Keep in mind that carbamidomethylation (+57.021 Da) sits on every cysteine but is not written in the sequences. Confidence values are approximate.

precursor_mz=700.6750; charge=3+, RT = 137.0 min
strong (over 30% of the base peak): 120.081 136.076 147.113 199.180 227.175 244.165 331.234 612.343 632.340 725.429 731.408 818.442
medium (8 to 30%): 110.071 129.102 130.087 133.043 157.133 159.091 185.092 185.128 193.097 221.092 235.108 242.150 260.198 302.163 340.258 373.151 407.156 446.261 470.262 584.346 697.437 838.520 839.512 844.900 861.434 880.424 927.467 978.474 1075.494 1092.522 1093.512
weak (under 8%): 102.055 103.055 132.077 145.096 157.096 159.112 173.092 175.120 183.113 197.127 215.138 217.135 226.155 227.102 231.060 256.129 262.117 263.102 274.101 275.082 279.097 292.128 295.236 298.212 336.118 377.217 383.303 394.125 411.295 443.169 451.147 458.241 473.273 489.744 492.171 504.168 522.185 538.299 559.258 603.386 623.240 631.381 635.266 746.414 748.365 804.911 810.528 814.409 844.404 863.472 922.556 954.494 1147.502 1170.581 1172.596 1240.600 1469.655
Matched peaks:
y1: 147.113
y2: 260.198
y3: 331.234
y4: 446.261
y5: 632.340
y6: 731.408
y7: 818.442
y8: 978.474
y8^2+: 489.744
y9: 1092.522
b2: 227.175
b3: 340.258
b4: 411.295
b6: 631.381
b7: 746.414
b8: 861.434
y1-18: 129.102
y1-17: 130.087
y9-17: 1075.494
a2: 199.180
a4: 383.303
a6: 603.386
int. LA-28: 157.133
int. LA: 185.128
int. GY-28: 193.097
int. GY: 221.092
int. DD: 231.060
int. DF-28: 235.108
int. LAG: 242.150
int. FN: 262.117
int. DF: 263.102
int. NC: 275.082
int. YD: 279.097
int. AGY: 292.128
int. LLA: 298.212
int. GYD: 336.118
int. WDA: 373.151
int. YDD: 394.125
int. AGYD: 407.156
int. GYDD: 451.147
int. DDFN: 492.171
Imm-F: 120.081
Imm-C(cam): 133.043
Imm-Y: 136.076
Imm-W: 159.091
Peptide candidates: {"LLLAGYDDFNCSVWDALK": "confident, 99%"}
PTMs: only the fixed ones; Precursor error: -0.1 ppm; Share of listed intensity explained: 66%; Bond coverage: 15 of 17; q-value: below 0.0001; Protein's organism: Mus musculus; Observed mass: 2099.003 Da

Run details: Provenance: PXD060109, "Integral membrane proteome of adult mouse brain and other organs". In terms of species, the sample is from Mus musculus. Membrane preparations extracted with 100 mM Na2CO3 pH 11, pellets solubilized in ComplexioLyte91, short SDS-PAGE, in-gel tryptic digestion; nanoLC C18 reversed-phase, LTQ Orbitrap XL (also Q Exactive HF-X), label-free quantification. Sample conditions: genotype: wild type; material: forebrain; extract: integral membrane fraction (carbonate-extracted); time: adult. Proteolysis: trypsin.